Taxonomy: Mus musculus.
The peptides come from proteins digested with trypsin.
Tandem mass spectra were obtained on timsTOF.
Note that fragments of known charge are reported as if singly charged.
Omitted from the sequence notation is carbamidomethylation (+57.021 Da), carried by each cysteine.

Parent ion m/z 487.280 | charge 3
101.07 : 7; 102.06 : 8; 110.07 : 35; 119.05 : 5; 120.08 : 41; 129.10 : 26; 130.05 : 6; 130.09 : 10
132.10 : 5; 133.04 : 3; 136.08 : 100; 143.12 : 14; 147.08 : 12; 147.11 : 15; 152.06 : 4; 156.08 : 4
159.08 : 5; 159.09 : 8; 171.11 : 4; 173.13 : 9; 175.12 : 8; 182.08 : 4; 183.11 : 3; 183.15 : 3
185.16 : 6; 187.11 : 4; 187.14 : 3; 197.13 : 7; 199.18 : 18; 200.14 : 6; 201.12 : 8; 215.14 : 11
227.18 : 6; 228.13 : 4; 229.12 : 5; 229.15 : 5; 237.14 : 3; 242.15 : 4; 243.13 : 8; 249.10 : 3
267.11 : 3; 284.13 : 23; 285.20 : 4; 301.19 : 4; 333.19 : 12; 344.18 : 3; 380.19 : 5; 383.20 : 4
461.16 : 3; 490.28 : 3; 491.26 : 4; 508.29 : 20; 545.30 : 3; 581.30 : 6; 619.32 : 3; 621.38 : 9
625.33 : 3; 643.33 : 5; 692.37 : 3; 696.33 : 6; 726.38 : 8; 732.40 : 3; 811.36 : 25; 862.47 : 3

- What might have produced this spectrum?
  KLEHLITELVHQ
Confidence: very high, 99%

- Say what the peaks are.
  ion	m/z
immonium H	110.07
y2	284.13
b4	508.29
y1	147.08
b5	621.38
immonium E	102.06
y6	726.38
immonium Q	101.07
y1-NH3	130.05
int. LEH	380.19
b4-NH3	491.26
y3	383.20
y9++	545.30
b4-H2O	490.28
y2-NH3	267.11
y5	625.33
int. ITE	344.18

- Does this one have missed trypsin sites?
  It contains 1, located after K1.

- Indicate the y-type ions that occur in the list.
  y1, y2, y3, y5, y6 and y9.

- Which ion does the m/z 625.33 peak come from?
  The peak at m/z 625.33 comes from y5, that is, the last 5 residues (ELVHQ), charge 1+.